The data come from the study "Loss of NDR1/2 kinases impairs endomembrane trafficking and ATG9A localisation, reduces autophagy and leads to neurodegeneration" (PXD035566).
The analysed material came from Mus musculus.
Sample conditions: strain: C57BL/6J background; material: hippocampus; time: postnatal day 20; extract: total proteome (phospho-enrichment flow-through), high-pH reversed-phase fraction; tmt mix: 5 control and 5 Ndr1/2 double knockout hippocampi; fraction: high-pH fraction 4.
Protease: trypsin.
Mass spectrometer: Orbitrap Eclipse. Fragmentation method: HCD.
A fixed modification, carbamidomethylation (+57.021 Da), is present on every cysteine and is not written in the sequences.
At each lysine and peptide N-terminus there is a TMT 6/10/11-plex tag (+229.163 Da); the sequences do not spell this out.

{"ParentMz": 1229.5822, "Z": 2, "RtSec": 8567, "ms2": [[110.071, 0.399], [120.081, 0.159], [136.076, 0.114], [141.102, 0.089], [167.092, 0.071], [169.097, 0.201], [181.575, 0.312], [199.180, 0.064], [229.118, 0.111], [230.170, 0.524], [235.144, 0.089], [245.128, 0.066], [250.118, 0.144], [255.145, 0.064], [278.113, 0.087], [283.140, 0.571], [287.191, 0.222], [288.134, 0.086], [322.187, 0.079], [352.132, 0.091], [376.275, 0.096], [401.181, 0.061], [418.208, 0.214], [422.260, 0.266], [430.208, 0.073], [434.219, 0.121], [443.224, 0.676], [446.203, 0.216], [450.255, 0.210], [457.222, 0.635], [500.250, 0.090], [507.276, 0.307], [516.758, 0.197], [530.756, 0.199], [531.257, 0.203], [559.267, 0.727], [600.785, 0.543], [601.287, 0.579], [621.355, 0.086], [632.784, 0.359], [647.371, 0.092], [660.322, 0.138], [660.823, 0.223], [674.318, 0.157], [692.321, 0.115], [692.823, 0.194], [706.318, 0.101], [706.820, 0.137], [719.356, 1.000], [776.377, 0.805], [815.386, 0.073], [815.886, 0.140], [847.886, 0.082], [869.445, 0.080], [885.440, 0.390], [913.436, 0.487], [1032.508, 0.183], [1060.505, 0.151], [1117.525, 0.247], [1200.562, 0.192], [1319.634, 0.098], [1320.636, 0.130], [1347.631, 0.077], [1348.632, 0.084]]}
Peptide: GYGPDGHFGM(ox)FPANYVELIE
Assignment confidence: 99%
Calculated monoisotopic mass: 2457.1514 Da
Precursor error: -0.6 ppm
Share of listed intensity explained: 51%
Bonds covered: 10 of 19
From protein: Drebrin-like protein (Dbnl, Q62418)
Residues: 417-436
Fragment annotation:
immonium H: 110.071
immonium F: 120.081
immonium Y: 136.076
tag ion: 230.170
PAN internal: 283.140
b1: 287.191
FGM(ox) internal: 352.132
a2: 422.260
FPAN internal: 430.208
PANY internal: 446.203
b2: 450.255
b3: 507.276
b10++: 632.784
PANYVE internal: 674.318
b11++: 706.318
b11++ M+1: 706.820
b5: 719.356
b6: 776.377
a7: 885.440
b7: 913.436
a8: 1032.508
b8: 1060.505
b9: 1117.525
b10-CH4SO: 1200.562
b11-CH4SO: 1347.631
b11-CH4SO M+1: 1348.632